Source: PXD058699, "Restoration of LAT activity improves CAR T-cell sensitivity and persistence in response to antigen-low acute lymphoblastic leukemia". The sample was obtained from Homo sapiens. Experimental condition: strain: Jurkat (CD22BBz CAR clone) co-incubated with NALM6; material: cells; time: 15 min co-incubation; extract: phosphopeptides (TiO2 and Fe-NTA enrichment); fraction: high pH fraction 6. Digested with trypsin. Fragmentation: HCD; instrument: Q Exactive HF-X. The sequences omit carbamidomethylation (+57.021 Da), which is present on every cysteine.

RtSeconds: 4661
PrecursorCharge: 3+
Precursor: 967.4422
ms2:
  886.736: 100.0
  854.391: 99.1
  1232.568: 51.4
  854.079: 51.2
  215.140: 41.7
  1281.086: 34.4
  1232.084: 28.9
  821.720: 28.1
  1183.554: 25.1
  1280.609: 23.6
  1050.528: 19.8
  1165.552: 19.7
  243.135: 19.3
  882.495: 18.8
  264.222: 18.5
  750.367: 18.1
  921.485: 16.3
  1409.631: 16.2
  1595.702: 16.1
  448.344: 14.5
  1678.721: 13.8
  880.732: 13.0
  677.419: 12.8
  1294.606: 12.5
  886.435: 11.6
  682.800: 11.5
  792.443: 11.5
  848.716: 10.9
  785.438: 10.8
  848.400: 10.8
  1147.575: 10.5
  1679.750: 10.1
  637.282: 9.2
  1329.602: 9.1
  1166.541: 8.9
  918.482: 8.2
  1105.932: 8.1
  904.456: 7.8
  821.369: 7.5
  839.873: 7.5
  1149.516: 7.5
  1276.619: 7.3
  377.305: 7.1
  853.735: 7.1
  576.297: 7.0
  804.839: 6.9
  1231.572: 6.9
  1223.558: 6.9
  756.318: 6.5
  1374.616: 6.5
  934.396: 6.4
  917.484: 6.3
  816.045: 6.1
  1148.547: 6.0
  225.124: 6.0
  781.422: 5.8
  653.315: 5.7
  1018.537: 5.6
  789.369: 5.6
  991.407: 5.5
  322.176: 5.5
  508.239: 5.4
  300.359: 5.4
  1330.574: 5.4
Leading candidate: ELPPPSEEIK(+4.03)T(+79.97)GEDEDEEDNDALLK(+4.03) [medium, 65%]; ELPPPS(+79.97)EEIK(+4.03)TGEDEDEEDNDALLK(+4.03) [very low, 30%]
Source protein: THO complex subunit 1 (THOC1, Q96FV9)
Taxon: Homo sapiens
Measured neutral mass: 2899.305 Da
Annotated peaks (best match): a2 215.14, b2-18 225.12, b2 243.14, y2 264.22, b3-18 322.18, y3 377.31, y4 448.34, internal PPPSE 508.24, internal PPPSEE 637.28, b11^2+ 653.32, y6 677.42, b7 750.37, y7 792.44, y15-98^2+ 839.87, y23^3+ 886.74, y8-17 904.46, y8 921.49, y9 1050.53, y10-17 1148.55, y10 1165.55, y21-98^2+ 1183.55, y21-18^2+ 1223.56, y22-98^2+ 1232.08, y23-98^2+ 1280.61, y22^2+ 1281.09, y11 1294.61, y23^2+ 1329.60, y12 1409.63, y14 1595.70, y15-98 1678.72